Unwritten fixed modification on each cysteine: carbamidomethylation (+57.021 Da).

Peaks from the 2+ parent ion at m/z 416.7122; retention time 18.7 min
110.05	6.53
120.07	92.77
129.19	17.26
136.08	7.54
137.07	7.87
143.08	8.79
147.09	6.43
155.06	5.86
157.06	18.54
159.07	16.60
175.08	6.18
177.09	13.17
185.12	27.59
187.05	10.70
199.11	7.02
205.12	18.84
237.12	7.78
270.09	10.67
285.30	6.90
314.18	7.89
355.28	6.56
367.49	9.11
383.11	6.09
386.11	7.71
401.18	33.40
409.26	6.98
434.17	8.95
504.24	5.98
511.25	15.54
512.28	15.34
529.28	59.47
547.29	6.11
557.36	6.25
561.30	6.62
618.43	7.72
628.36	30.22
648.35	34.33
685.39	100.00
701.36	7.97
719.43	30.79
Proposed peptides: {"FGVQSER(+10)": "99%"}
Modified residues: a heavy SILAC label on R7
Molecular formula: C29[13C]6H55N7[15N]4O12
Calculated mass: 831.4114 Da
Matched intensity: 50%
Cleavages seen: 6 of 6
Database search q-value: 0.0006
Source protein: Src substrate cortactin (CTTN, Q14247)
Protein positions: 273-279
Organism: Homo sapiens
Observed mass: 831.410 Da
Stretches of unproven order: none
Marked peaks: y1 185.12; y2 314.18; y3 401.18; y4 529.28; y5 628.36; y6 685.39; b2 205.12; b6 648.35; y3-H2O 383.11; y4-H2O 511.25; b2-H2O 187.05; a2 177.09

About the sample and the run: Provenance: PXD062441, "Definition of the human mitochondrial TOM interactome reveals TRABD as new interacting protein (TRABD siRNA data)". The sample under study is from Homo sapiens. Sample conditions: strain: HEK293 Flp-In T-REx; material: whole cell lysate; medium: SILAC DMEM high glucose with 10% dialyzed FBS; time: 72 h after siRNA transfection; silac mix: TRABD siRNA versus non-targeting siRNA. Proteolysis: trypsin. Instrument and fragmentation method: Orbitrap Ascend, HCD. Fragments were measured at unit resolution, so match them within 0.5 m/z.